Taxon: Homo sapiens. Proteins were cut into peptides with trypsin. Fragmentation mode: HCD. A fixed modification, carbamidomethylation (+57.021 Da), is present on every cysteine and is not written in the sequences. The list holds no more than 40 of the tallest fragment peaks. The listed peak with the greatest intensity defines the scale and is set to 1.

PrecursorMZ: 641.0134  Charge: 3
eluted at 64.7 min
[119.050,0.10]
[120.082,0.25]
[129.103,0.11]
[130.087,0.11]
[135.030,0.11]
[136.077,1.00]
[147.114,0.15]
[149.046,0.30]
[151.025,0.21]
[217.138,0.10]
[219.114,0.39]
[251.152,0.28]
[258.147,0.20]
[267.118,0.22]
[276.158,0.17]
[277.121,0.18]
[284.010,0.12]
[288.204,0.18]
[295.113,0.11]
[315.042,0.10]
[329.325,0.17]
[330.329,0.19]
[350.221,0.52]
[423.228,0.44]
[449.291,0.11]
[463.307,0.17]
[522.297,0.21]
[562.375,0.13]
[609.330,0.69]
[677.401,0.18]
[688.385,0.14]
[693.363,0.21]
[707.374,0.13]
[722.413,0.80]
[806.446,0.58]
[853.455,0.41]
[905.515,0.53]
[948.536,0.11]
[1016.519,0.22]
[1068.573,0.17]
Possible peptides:
#1 LHVIVDEVYMLSVFEK, confident, 99%
Modifications: none
Chemical formula: C90H141N19O25S
Calculated mass: 1920.0067 Da
Bonds covered: 14 of 15
Protein: 1-aminocyclopropane-1-carboxylate synthase-like protein 1 (ACCS, Q96QU6)
Protein positions: 281-296
Taxon: Homo sapiens
Measured neutral mass: 1920.018 Da
Order not fixed by the main ion series: L1-H2
Annotated peaks:
136.077	imm. Y
722.413	y6+
609.330	y5+
806.446	b7+
905.515	b8+
350.221	b3+
423.228	y3+
853.455	y7+
251.152	b2+
120.082	imm. F
267.118	internal YM-CO
1016.519	y8+
522.297	y4+
258.147	y2-H2O+
277.121	internal FE
677.401	b6+
276.158	y2+
463.307	b4+
1068.573	b9+
147.114	y1+
562.375	b5+
449.291	internal HVIV
295.113	internal YM
130.087	y1-NH3+
129.103	y1-H2O+